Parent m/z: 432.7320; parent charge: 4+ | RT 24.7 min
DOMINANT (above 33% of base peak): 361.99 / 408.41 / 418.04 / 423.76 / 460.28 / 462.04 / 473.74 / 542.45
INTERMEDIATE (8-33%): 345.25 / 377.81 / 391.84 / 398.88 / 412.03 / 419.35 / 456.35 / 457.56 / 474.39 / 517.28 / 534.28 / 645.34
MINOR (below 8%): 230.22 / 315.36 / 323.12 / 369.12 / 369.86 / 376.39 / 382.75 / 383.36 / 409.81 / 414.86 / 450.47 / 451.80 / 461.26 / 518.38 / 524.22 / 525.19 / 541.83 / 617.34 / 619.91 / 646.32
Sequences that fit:
* (tmt)-DDGQHMWRPK(tmt) (99%)
Molecular formula: C70[13C]8H120N20[15N]2O20S | Calculated monoisotopic mass: 1726.8979 Da | Share of listed intensity explained: 80% | Bonds covered: 9 of 9 | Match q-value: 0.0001
What each peak is: y1 = 376.39, y3^2+ = 315.36, y4^2+ = 408.41, y5^2+ = 473.74, y6^2+ = 542.45, y6^3+ = 361.99, y8^3+ = 423.76, y9^3+ = 462.04, b1 = 345.25, b2 = 460.28, b3 = 517.28, b4 = 645.34, b5^2+ = 391.84, b6^2+ = 457.56, b8^3+ = 419.35, y2-17 = 456.35, a4 = 617.34, b2 isotope = 461.26, b3 isotope = 518.38, b4 isotope = 646.32

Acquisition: Origin (species): Homo sapiens. Experimental condition: run type: fraction series; strain: Jurkat; material: cells; health: T-cell acute lymphoblastic leukemia cell line; time: 4 hours; tmt channels: vehicle (DMSO) x3, ALV1 1 µM, ALV2 1 µM; fraction: 10. The peptides result from digestion with trypsin. Instrument: Orbitrap Fusion Lumos (fragmentation by CID). Expect fragment mass errors of up to 0.5 m/z.